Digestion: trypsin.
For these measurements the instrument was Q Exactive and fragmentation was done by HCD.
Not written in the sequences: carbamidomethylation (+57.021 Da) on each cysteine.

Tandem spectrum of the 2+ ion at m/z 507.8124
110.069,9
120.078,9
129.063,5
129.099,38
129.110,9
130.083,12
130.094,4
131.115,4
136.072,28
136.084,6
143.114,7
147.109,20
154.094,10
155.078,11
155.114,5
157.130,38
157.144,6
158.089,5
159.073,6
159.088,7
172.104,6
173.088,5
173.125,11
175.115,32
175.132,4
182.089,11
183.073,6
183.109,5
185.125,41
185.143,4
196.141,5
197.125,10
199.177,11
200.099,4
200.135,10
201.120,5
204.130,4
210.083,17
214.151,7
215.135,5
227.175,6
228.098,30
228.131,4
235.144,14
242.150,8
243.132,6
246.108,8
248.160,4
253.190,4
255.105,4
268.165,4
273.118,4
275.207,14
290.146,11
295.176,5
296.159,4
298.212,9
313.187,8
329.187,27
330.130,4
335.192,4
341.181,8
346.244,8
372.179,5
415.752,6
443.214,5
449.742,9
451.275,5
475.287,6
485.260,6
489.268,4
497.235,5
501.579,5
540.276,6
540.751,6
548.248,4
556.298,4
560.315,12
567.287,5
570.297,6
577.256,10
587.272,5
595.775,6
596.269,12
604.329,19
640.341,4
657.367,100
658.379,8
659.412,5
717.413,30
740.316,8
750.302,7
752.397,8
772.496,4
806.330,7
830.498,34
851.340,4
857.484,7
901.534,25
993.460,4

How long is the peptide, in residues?
Peptide length = 9 residues.

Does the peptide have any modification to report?
Modifications to report: none.

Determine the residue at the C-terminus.
Lysine, K.

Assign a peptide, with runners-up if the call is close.
IALLEEAKK
Reliability: 99%

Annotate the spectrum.
mz,ion
275.207,y2
346.244,y3
475.287,y4
604.329,y5
717.413,y6
830.498,y7
415.752,y7++
901.534,y8
451.275,y8++
298.212,b3

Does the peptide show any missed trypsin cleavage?
1 (after K8).